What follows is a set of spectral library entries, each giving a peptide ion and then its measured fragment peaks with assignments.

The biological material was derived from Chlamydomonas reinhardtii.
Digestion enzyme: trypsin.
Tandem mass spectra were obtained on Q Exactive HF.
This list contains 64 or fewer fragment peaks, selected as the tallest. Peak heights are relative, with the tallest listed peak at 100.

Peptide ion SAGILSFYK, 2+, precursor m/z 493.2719
1) 102.055  1
2) 109.829  1
3) 110.072  3
4) 120.081  10 "imm F"
5) 129.065  3 "int AG"
6) 129.102  11 "y1-H2O"
7) 131.081  15 "a2"
8) 136.075  5 "imm Y"
9) 142.209  1
10) 143.118  5
11) 147.113  7 "y1"
12) 173.128  3 "int LS-CO"
13) 175.119  8
14) 180.576  2
15) 183.148  3
16) 185.165  5
17) 187.108  3
18) 187.468  2
19) 196.508  2
20) 197.128  3
21) 201.123  4 "int LS"
22) 207.148  2
23) 210.722  4
24) 211.144  3
25) 213.161  4
26) 215.139  28
27) 216.098  10 "b3"
28) 242.150  4 "int AGI"
29) 259.122  1
30) 259.165  4
31) 294.179  4
32) 297.155  4
33) 302.115  6
34) 310.175  18 "y2"
35) 379.211  7
36) 440.688  13
37) 445.216  7
38) 457.243  12 "y3"
39) 479.260  3
40) 503.288  14
41) 544.273  27 "y4"
42) 576.240  13
43) 601.367  7
44) 604.335  18
45) 609.283  24
46) 624.326  12
47) 632.309  15
48) 634.685  13
49) 657.362  87 "y5"
50) 687.379  19
51) 827.465  100 "y7"
52) 1023.393  30
53) 1255.517  35
Posterior probability: 0.99

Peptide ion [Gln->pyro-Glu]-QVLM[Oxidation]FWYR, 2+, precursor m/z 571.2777
1) 120.081  4 "imm F"
2) 136.076  2 "imm Y"
3) 145.308  4
4) 175.119  5 "y1"
5) 180.102  4
6) 183.114  3 "a2"
7) 255.170  8
8) 257.198  2
9) 285.230  2
10) 303.505  10
11) 324.195  14 "b3"
12) 338.181  17 "y2"
13) 354.236  8
14) 407.812  8
15) 455.852  11
16) 471.225  17 "b4"
17) 671.329  100 "y4"
18) 674.341  33
19) 754.361  29
20) 843.079  35
21) 964.223  37
Posterior probability: 0.98

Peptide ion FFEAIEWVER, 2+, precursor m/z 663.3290
1) 120.081  12 "imm F"
2) 129.102  2
3) 133.086  2
4) 136.076  2
5) 147.113  2
6) 159.092  2 "imm W"
7) 173.129  3
8) 175.119  6 "y1"
9) 183.149  1
10) 185.130  1
11) 188.078  1
12) 201.123  2
13) 207.112  2
14) 231.328  2
15) 240.132  2
16) 258.771  2
17) 267.149  13 "a2"
18) 277.118  3 "int FE"
19) 279.366  3
20) 295.142  6 "b2"
21) 337.188  2
22) 368.233  4
23) 373.280  2
24) 386.254  5
25) 424.181  6 "b3"
26) 495.694  6
27) 589.308  19 "y4"
28) 718.346  21 "y5"
29) 757.380  41
30) 831.435  20 "y6"
31) 902.463  30 "y7"
32) 1031.511  100 "y8"
Posterior probability: 0.99

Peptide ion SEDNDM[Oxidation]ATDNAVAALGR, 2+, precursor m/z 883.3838
1) 102.091  3
2) 175.119  3 "y1"
3) 184.170  2
4) 187.108  4
5) 189.086  2 "a2"
6) 210.730  6
7) 216.122  6
8) 217.081  3 "b2"
9) 230.323  2
10) 232.140  6 "y2"
11) 257.197  1
12) 267.108  4
13) 298.201  7
14) 345.222  8 "y3"
15) 385.268  16
16) 416.260  14 "y4"
17) 467.347  6
18) 487.298  25 "y5"
19) 501.265  9
20) 586.365  20 "y6"
21) 623.069  9
22) 738.611  11
23) 771.446  44 "y8"
24) 781.384  13
25) 823.775  13
26) 886.465  69 "y9"
27) 898.914  15
28) 987.518  97 "y10"
29) 1058.546  100 "y11"
30) 1141.581  53
Posterior probability: 0.99